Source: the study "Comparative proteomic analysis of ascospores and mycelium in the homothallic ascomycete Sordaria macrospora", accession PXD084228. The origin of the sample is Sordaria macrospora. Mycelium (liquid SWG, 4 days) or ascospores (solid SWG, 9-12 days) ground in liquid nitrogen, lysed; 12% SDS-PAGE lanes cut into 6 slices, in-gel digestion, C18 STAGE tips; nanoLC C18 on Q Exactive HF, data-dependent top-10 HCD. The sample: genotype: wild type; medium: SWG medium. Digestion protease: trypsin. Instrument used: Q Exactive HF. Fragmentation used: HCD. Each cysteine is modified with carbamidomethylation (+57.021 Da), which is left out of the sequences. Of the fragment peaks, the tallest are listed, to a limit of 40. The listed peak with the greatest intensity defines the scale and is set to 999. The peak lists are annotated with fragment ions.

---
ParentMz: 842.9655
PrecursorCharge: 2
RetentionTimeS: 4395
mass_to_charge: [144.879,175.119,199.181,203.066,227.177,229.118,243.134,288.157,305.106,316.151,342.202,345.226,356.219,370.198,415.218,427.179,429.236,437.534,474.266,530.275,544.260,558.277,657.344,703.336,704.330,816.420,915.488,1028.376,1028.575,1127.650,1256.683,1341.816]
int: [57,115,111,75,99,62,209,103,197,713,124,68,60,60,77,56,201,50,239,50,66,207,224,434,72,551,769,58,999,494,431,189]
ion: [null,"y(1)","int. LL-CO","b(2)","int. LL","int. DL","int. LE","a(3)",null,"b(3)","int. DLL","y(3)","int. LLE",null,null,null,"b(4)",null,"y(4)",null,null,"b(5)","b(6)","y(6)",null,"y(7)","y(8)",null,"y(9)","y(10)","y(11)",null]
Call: SDLLEVIVINDEVAR
Posterior probability: 0.99
Mods: none | Calculated monoisotopic mass: 1683.9043 Da | Share of listed intensity explained: 87% | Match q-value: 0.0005 | Protein: Transcription elongation factor Spt6 (SMACR_06525, A0A8S8ZCZ9) | Location: 806-820 | Taxon: Sordaria macrospora | Observed mass: 1683.916 Da | Order not fixed by the main ion series: S1-D2, N10-D11, V13-A14